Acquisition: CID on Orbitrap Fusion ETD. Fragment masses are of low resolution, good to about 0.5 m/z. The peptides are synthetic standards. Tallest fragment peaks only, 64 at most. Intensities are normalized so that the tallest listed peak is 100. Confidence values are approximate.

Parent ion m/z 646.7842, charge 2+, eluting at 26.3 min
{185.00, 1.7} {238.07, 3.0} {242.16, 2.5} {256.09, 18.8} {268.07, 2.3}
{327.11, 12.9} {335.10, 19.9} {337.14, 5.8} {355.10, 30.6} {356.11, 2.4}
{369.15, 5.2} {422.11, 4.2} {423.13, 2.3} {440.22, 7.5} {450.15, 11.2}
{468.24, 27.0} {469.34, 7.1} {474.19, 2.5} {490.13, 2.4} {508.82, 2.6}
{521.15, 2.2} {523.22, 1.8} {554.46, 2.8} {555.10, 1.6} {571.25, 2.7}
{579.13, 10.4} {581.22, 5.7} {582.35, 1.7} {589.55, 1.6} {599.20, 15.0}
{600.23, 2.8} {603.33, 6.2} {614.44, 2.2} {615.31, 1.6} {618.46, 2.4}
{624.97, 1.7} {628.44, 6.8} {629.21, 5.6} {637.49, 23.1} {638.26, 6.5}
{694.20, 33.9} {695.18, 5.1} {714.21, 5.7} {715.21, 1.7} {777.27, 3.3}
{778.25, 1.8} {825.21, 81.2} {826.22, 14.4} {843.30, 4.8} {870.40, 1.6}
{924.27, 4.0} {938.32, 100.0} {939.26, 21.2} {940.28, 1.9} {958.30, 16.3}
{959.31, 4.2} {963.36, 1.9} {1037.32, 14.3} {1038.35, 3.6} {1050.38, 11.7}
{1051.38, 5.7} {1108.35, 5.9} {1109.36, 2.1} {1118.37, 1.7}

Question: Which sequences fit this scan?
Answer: SPAVIMDEDC(cam)R (firm)

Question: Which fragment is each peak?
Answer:
b2	185.00
b3-H2O	238.07
b3	256.09
a4	327.11
y2	335.10
b4-H2O	337.14
b4	355.10
b4 M+1	356.11
a5	440.22
y3 or b5-H2O	450.15
b5	468.24
b5 M+1	469.34
a6	571.25
y4	579.13
b6-H2O	581.22
b6-H2O M+1	582.35
b6	599.20
b6 M+1	600.23
y10(2+)	603.33
parent-H2O(2+)	637.49
y5	694.20
y5 M+1	695.18
b7	714.21
b7 M+1	715.21
y6	825.21
y6 M+1	826.22
b8	843.30
y7	938.32
y7 M+1	939.26
b9	958.30
b9 M+1	959.31
y8	1037.32
y8 M+1	1038.35
y9	1108.35
y9 M+1	1109.36
b10	1118.37

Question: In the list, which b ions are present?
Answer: b2, b3, b4, b5, b6, b7, b8, b9 and b10.

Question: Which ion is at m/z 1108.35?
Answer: Peak at m/z 1108.35, assigned y9: the last 9 residues (AVIMDEDCR), charge 1+.

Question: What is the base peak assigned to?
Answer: mz=938.32; ion=y7; description=the last 7 residues (IMDEDCR), charge 1+